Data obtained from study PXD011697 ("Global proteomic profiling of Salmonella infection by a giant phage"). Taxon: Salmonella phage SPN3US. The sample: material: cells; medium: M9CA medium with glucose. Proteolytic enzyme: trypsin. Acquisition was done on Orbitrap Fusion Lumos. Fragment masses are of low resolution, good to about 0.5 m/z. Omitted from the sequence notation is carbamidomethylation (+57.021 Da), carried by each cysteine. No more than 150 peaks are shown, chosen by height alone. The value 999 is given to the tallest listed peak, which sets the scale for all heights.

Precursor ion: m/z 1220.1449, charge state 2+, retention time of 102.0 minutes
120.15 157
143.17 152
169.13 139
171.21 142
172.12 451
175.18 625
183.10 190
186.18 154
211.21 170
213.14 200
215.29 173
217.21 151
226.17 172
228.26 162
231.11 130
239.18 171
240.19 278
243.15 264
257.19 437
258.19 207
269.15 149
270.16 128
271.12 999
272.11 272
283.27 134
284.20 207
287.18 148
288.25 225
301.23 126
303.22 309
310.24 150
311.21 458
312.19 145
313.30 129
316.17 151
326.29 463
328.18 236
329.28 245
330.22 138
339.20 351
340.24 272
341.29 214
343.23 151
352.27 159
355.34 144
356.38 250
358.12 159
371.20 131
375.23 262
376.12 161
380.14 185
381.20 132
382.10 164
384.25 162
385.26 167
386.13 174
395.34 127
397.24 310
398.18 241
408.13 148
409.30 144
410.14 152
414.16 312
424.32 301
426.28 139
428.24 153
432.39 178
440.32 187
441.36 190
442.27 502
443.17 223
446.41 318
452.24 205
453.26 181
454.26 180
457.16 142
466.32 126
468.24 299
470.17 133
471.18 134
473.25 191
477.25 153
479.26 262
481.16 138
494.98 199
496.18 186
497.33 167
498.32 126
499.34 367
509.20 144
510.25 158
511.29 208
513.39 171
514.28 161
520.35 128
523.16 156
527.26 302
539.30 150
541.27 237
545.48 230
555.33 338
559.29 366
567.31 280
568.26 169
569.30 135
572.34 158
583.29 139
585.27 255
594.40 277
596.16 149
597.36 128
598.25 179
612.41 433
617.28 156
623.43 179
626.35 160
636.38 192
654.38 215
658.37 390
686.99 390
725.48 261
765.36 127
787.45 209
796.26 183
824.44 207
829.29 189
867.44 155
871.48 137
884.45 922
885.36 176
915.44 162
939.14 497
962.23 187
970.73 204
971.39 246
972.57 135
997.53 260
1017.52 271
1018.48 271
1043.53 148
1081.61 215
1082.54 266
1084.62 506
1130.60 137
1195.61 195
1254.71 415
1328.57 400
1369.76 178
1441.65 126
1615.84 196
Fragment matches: 172.12 b2+, 175.18 y1+, 243.15 a3+, 271.12 b3+, 303.22 y2+, 384.25 b4+, 481.16 b5-H2O+, 499.34 b5+, 545.48 y4+, 596.16 b6+, 658.37 y5+, 787.45 y6+, 824.44 b8+, 867.44 y7-NH3+, 884.45 y7+, 885.36 y7+ isotope, 971.39 b9+, 972.57 b9+ isotope, 997.53 y8+, 1084.62 y9+, 1254.71 y11+, 1369.76 y12+, 1615.84 y14+
Top candidate: GNVIDPLDM(+15.99)VDGISLPELLEKR
Probability correct: 98%
Chemical formula: C106H179N27O36S | Theoretical neutral mass: 2438.2727 Da | Share of listed intensity explained: 23% | Bond coverage: 17 of 21 | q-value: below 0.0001 | Precursor neutral mass: 2438.275 Da